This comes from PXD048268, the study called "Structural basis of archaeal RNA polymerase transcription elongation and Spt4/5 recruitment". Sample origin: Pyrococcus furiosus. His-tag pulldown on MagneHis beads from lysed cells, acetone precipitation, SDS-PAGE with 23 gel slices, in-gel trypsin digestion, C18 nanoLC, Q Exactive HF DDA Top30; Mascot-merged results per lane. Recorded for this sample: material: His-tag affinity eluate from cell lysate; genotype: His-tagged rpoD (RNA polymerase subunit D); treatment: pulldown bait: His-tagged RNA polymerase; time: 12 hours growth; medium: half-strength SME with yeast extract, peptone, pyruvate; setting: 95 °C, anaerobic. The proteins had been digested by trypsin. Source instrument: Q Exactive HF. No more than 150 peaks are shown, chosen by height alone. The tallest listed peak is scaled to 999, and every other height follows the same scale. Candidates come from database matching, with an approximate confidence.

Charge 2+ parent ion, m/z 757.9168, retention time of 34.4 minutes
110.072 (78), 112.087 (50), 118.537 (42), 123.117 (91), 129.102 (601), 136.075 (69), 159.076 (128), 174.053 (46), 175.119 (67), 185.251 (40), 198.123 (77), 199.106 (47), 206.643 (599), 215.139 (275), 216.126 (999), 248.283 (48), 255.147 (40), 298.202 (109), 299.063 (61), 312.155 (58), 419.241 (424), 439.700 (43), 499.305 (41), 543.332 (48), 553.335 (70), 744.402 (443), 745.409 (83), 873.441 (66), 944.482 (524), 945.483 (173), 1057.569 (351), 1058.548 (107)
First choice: EISKIAEPLDFPR
Chance of being right: 0.99
Also possible: none in contention
Modified residues: none
Calculated monoisotopic mass: 1513.8140 Da
Mass error: +3.3 ppm
Cleavages seen: 6 of 12
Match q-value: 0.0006
Residues the ladder does not order: E1-K4, P8-D10, F11-P12
Peak assignments: y1+ at 175.119, y3+ at 419.241, y6+ at 744.402, y7+ at 873.441, y8+ at 944.482, y9+ at 1057.569, y2-NH3+ at 255.147, b3-H2O+ at 312.155, b5-H2O+ at 553.335, a2+ at 215.139, immonium R-NH3 at 112.087, y6+ isotope at 745.409, y8+ isotope at 945.483